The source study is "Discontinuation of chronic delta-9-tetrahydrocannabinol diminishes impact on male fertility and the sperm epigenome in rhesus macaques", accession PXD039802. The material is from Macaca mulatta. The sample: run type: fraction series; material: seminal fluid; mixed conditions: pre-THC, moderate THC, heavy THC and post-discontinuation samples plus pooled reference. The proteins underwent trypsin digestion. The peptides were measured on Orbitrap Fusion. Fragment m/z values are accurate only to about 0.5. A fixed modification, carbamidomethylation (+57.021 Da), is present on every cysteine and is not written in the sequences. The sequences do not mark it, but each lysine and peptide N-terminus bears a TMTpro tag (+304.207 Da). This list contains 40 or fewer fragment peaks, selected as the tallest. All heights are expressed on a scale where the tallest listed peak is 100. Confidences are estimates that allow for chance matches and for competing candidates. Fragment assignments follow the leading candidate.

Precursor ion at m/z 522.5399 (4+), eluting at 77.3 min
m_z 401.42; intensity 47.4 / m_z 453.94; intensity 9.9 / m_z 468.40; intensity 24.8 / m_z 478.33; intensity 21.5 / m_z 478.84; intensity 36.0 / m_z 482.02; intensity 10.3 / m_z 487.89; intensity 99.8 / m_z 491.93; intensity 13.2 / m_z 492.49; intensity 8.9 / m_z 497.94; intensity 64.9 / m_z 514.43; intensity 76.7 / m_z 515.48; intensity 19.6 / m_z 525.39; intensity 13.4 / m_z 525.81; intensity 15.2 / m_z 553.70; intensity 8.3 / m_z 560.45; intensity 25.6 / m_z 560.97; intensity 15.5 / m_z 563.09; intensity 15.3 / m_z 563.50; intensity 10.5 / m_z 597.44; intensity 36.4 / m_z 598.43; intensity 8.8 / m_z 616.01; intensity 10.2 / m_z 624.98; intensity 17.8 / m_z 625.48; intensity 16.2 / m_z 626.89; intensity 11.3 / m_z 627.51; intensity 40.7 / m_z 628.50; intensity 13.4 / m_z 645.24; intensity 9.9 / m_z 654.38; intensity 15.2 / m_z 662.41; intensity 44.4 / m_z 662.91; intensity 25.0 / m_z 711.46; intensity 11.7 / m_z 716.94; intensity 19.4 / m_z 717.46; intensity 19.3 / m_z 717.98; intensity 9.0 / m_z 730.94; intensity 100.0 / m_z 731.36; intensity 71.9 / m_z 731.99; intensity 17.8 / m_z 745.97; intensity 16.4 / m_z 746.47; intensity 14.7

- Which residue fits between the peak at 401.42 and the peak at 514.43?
  The two peaks differ by 113.01; this matches leucine or isoleucine (L/I), residue mass 113.08.

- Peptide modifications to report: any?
  No modification to report.

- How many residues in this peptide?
  15 amino acid residues.

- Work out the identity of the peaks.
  [(401.42, "y(3)+"), (514.43, "y(4)+"), (627.51, "y(5)+"), (491.93, "y(8)++"), (560.45, "y(9)++"), (624.98, "y(10)++"), (717.46, "y(12)++"), (478.84, "y(12)+++"), (745.97, "y(13)++"), (497.94, "y(13)+++"), (468.40, "b(1)+"), (597.44, "b(2)+"), (654.38, "b(3)+"), (711.46, "b(4)+"), (626.89, "b(8)++"), (662.41, "b(9)++"), (730.94, "b(10)++"), (487.89, "b(10)+++"), (515.48, "y(4)+ iso1"), (598.43, "b(2)+ iso1"), (628.50, "y(5)+ iso1")]

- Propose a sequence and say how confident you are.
  YEGGQEHFAHLLILR, almost certain, 99%

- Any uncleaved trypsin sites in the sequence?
  The peptide contains none.

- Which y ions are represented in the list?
  y3, y4, y5, y8, y9, y10, y12 and y13.